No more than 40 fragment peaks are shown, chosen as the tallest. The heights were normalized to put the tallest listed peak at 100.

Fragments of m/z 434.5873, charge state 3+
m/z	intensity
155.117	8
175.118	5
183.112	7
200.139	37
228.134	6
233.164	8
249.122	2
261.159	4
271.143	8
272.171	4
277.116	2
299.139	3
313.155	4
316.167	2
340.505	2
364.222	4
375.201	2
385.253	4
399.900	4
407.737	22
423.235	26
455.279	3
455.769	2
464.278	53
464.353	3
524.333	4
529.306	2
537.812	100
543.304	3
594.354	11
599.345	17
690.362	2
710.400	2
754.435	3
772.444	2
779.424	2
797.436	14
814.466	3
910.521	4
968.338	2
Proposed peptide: NLFLSWRLPR (confidence 0.99)
Chemical formula: C62H96N18O13
Monoisotopic mass: 1300.7404 Da
Backbone bonds with an ion: 8 of 9
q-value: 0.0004
Order taken from the database: W6-R7
Explained peaks:
* 537.812 = y8++
* 464.278 = y7++
* 200.139 = a2+
* 407.737 = y6++
* 797.436 = y6-NH3+
* 594.354 = y9++
* 233.164 = internal LF-CO
* 228.134 = b2+
* 175.118 = y1+
* 910.521 = y7-NH3+
* 272.171 = y2+
* 524.333 = y4-NH3+
* 261.159 = internal LF
* 364.222 = y5++
* 385.253 = y3+
* 543.304 = internal LSWR
* 814.466 = y6+
* 375.201 = b3+
* 455.769 = y7-NH3++

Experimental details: The specimen is from Arabidopsis thaliana. Enzyme: trypsin.